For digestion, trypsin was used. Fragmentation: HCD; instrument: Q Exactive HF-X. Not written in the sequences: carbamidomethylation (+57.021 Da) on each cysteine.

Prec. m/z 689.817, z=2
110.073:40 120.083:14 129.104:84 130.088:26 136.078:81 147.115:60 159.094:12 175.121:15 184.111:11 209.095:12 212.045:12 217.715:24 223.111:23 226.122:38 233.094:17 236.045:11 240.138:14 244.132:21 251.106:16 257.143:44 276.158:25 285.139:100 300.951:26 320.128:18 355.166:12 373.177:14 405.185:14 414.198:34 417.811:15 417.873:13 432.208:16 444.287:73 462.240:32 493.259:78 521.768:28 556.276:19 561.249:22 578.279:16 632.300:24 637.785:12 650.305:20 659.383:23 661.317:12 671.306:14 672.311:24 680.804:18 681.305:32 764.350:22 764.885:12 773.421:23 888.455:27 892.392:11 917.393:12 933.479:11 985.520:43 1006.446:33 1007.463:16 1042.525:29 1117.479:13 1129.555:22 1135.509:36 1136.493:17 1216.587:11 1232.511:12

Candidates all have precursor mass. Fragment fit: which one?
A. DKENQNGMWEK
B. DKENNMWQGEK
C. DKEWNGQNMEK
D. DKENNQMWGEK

A fits best. b and y ions that find a matching peak: 11 for A, 8 for B, 7 for C and 9 for D.

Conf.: 99%
What each peak is:
- 129.104: y1-H2O
- 130.088: y1-NH3
- 147.115: y1
- 159.094: W immonium
- 226.122: b2-H2O
- 244.132: b2
- 276.158: y2
- 355.166: b3-H2O
- 373.177: b3
- 462.240: y3
- 632.300: y10(2+)
- 650.305: y5
- 680.804: precursor-H2O(2+)
- 681.305: precursor-NH3(2+)
- 764.350: y6
- 917.393: b8
- 1006.446: y8
- 1117.479: y9-H2O
- 1135.509: y9
- 1232.511: b10